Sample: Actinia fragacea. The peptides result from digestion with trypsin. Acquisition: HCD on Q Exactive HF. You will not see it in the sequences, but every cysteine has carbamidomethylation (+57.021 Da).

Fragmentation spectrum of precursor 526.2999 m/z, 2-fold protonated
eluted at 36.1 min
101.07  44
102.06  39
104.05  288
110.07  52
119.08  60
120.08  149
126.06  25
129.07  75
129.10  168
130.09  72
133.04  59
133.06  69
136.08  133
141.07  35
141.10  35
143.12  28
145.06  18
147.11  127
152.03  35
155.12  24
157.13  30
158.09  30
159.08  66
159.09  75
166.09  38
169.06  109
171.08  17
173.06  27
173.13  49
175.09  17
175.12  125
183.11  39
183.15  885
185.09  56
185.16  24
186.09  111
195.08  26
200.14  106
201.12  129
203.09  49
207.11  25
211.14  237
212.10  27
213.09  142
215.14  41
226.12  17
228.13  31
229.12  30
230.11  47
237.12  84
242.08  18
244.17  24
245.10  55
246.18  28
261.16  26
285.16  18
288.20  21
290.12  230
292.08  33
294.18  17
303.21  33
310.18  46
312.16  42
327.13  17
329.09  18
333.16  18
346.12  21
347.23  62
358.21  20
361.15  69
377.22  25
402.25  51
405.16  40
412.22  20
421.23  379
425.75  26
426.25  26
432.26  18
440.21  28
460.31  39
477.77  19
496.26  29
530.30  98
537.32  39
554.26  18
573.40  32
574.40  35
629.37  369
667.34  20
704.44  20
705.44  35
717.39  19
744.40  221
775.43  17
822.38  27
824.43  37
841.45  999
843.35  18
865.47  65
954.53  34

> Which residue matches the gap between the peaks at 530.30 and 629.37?
A difference of 99.07 is observed; it matches valine (V), residue mass 99.07.

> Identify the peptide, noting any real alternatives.
  PLPDVQNIR, 99%

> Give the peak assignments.
101.07 -> Q immonium; 158.09 -> y1-NH3; 175.12 -> y1; 183.15 -> a2; 185.09 -> int. PD-CO; 200.14 -> int. VQ-CO; 211.14 -> b2; 213.09 -> int. PD; 228.13 -> int. VQ; 288.20 -> y2; 312.16 -> int. PDV; 402.25 -> y3; 412.22 -> y7-H2O++; 421.23 -> y7++; 440.21 -> int. PDVQ; 477.77 -> y8++; 530.30 -> y4; 554.26 -> int. PDVQN; 629.37 -> y5; 667.34 -> int. PDVQNI; 744.40 -> y6; 824.43 -> y7-NH3; 841.45 -> y7; 954.53 -> y8

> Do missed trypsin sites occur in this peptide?
None were missed.

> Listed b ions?
b2.

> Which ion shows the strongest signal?
The identity of the m/z 841.45 peak is y7: the last 7 residues (PDVQNIR), charge 1+.

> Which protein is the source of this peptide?
Microtubule-associated protein futsch-like (LOC116298974, A0A6P8ICI1, Actinia tenebrosa), residues 106 to 114.